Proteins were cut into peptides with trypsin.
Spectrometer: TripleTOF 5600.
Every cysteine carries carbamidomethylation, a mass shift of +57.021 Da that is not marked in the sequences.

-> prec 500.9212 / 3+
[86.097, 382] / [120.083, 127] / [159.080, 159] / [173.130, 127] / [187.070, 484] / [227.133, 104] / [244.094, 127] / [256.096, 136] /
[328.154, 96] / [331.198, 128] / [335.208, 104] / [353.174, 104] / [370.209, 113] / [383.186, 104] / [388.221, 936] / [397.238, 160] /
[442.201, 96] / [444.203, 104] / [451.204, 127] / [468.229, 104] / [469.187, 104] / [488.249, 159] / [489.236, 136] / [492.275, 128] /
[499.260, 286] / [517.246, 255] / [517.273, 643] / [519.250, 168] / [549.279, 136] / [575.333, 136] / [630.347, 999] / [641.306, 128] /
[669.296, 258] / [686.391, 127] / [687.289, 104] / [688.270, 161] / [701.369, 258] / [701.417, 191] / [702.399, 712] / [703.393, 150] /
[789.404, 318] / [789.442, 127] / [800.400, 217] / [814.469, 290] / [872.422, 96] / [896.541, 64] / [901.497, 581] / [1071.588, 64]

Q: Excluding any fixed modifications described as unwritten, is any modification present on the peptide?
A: No modifications to list.

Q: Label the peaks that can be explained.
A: 331.198 [y3+], 388.221 [y4+], 630.347 [y6+], 701.369 [y7+], 814.469 [y8+], 901.497 [y9+], 1071.588 [y11+], 187.070 [b2+], 244.094 [b3+], 687.289 [b8+], 370.209 [y4-H2O+], 499.260 [y5-H2O+], 669.296 [b8-H2O+], 86.097 [L/I immonium]

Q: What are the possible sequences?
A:
  DAGEGGLSLAIEGPSK: 99%

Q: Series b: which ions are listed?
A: b2, b3 and b8.

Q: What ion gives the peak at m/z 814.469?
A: What appears at m/z 814.469 is y8+, namely the last 8 residues (LAIEGPSK), charge 1+.

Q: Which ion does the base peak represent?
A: The peak at m/z 630.347 belongs to y6+, i.e. the last 6 residues (IEGPSK), charge 1+.

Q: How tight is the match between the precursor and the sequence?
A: From the calculated m/z, 500.9229, an error of -3.3 ppm follows.